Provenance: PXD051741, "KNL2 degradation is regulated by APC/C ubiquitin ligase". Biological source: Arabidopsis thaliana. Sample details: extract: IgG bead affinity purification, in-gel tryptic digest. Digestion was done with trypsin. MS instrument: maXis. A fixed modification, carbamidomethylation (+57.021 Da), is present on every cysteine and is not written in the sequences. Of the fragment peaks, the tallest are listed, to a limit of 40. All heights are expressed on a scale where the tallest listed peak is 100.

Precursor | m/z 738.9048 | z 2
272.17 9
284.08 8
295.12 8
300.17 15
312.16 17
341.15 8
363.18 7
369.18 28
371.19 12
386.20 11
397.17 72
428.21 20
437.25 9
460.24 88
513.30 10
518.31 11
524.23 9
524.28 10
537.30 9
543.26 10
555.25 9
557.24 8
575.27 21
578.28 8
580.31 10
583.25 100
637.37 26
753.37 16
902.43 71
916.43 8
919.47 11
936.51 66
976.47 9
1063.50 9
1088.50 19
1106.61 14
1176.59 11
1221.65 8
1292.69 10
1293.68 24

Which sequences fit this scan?
AIAN[+0.9840]GIGEILSVYR - confident

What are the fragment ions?
371.19 b4, 428.21 b5, 437.25 y3, 460.24 y8-NH3(2+), 524.28 y4, 580.31 b7-H2O, 637.37 y5, 919.47 y8-NH3, 936.51 y8, 1106.61 y10, 1221.65 y11, 1292.69 y12

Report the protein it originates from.
Gamma-tubulin complex component 4 (GCP4, Q9M350), residues 116 to 129; the same sequence is also encoded elsewhere (other genes: 1).

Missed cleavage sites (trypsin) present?
Zero missed sites.